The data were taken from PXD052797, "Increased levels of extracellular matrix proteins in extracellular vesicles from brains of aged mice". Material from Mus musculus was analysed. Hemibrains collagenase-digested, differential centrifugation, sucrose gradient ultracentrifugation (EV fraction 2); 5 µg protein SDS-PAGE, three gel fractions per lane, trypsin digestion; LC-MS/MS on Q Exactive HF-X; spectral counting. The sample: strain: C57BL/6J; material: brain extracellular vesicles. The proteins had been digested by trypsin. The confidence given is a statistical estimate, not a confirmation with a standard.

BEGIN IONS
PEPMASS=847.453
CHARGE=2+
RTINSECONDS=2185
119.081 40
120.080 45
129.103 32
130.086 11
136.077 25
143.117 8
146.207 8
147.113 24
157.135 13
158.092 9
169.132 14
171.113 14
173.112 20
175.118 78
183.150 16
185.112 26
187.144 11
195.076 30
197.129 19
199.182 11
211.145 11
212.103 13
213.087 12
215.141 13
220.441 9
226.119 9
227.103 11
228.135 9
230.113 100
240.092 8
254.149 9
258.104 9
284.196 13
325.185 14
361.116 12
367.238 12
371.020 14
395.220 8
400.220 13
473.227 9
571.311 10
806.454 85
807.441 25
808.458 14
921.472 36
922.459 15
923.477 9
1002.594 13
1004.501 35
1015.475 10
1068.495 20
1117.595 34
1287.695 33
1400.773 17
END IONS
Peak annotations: 175.12: y1 +R | 806.45: y7 | 921.47: y8 +D | 1068.50: y9 +M[Oxidation] | 230.11: b2 +TQ | 400.22: b4 +LG | 158.09: y1-NH3 | 395.22: y7-NH3++ | 1117.60: y10-CH4SO | 1287.70: y12-CH4SO | 212.10: b2-H2O | 213.09: b2-NH3 | 325.19: b3-H2O | 284.20: int(LGL) | 120.08: Imm-F
What it could be:
1) TQLGLLM[Oxidation]DGFNSLLR [high, 90%]
Chemical formula: C74H124N20O23S | Calculated monoisotopic mass: 1692.8869 Da | Explained intensity: 46% | Protein match: Phosphatidylinositol-3-phosphatase SAC1 (Sacm1l, Q9EP69) | Protein positions: 466-480 | Measured neutral mass: 1692.891 Da | Stretches of unproven order: T1-Q2, L3-G4, G9-L14